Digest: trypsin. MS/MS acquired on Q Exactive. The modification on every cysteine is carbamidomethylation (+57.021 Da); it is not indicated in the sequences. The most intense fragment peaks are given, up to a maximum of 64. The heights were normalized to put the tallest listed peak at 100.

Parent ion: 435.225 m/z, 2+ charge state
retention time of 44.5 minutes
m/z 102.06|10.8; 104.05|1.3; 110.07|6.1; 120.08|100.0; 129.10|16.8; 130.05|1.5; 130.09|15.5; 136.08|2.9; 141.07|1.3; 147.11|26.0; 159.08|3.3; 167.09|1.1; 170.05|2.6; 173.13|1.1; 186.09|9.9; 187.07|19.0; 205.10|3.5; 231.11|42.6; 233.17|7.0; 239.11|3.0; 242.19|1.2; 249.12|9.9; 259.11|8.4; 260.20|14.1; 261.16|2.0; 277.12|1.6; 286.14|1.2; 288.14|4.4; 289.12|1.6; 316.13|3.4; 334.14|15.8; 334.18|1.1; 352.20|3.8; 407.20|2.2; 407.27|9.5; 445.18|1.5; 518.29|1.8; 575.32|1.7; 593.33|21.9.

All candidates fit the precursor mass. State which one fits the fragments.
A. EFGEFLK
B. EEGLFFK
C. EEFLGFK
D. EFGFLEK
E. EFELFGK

A
Matching b and y ions: 6 for A, 1 for B, 1 for C, 4 for D and 3 for E.

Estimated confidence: 0.99
Labelled peaks: 147.11 = y1; 260.20 = y2; 407.27 = y3; 593.33 = y5; 277.12 = b2; 334.14 = b3; 129.10 = y1-H2O; 130.09 = y1-NH3; 242.19 = y2-H2O; 518.29 = y4-H2O; 575.32 = y5-H2O; 259.11 = b2-H2O; 316.13 = b3-H2O; 445.18 = b4-H2O; 102.06 = a1; 249.12 = a2; 159.08 = int. GE-CO; 187.07 = int. GE; 205.10 = int. FG; 233.17 = int. FL-CO; 261.16 = int. FL; 120.08 = imm. F